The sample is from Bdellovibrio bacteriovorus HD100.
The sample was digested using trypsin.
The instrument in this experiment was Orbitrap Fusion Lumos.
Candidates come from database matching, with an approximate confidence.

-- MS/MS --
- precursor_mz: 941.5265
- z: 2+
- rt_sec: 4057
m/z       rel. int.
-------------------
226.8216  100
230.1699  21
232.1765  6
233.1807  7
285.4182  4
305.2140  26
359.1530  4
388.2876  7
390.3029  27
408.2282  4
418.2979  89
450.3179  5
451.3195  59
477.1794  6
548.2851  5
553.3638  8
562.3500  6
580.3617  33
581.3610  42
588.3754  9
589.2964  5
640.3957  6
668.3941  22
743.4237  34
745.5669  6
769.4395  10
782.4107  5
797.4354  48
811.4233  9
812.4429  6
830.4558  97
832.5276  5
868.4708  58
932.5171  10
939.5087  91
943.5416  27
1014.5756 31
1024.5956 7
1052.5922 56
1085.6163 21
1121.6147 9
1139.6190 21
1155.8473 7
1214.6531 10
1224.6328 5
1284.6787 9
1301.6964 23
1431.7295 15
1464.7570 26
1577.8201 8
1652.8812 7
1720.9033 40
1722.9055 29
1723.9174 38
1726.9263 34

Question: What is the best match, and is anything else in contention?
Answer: [+304.2071]-LYSEAAISYEK[+304.2071] (prob. 0.99)

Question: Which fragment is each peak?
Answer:
mz,ion
830.4558,y4
939.5087,b6
418.2979,b1
451.3195,y1
868.4708,b5
1052.5922,b7
797.4354,b4
581.3610,b2
743.4237,y3
580.3617,y2
1014.5756,y6
390.3029,a1
943.5416,y5
305.2140,intact tag
1464.7570,y10
1301.6964,y9
668.3941,b3
1139.6190,b8
1085.6163,y7
1431.7295,b10
932.5171,p-H2O(2+)
1214.6531,y8
769.4395,a4
1121.6147,b8-H2O
1284.6787,b9-H2O
553.3638,a2
1024.5956,a7
640.3957,a3
562.3500,y2-H2O
812.4429,y4-H2O
359.1530,int(SEAA)

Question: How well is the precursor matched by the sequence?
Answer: Expected m/z 941.5263; deviation +0.2 ppm.

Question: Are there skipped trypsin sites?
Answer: Zero missed sites.

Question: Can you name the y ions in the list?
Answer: y1, y2, y3, y4, y5, y6, y7, y8, y9 and y10.

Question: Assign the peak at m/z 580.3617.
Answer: m/z 580.3617 is due to y2, that is, the last 2 residues (EK), charge 1+.